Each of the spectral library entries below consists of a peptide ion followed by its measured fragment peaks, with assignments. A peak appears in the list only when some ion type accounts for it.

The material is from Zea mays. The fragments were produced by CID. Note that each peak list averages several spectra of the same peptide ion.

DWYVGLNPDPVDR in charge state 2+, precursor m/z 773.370
129.113 27 immonium R
175.118 18 y_1
274.118 18 a_2
284.099 18 b_2-H2O
290.150 18 y_2
302.116 27 b_2
465.174 27 b_3
469.245 18 y_4-NH3
486.266 100 y_4
698.345 27 y_6
812.387 18 y_7
982.495 27 y_9
1081.562 18 y_10
How sure: 99%

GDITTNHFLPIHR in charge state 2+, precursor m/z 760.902
312.172 12 y_2
387.181 13 b_4
470.216 14 b_5-H2O
505.280 10 y_4-NH3
517.279 11 y_8²⁺
522.306 100 y_4
567.802 20 y_9²⁺
618.326 29 y_10²⁺
635.389 58 y_5
674.867 48 y_11²⁺
711.331 22 a_7
739.327 36 b_7
751.886 23 prec-H2O²⁺
752.380 71 prec-NH3²⁺
782.455 72 y_6
858.401 12 a_8
886.392 31 b_8
919.513 40 y_7
999.477 45 b_9
1033.554 23 y_8
1134.602 18 y_9
1235.653 7 y_10
How sure: 99%

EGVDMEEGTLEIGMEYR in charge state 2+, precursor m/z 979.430
383.149 38 b_4-H2O
401.160 31 b_4
598.260 28 y_4
655.278 100 y_5
768.360 75 y_6
790.282 46 b_7
897.402 64 y_7
930.335 32 b_9-H2O
970.413 36 prec-H2O²⁺
970.926 36 prec-H2O²⁺+i
1010.485 37 y_8
1168.558 46 y_10
1297.599 27 y_11
How sure: 99%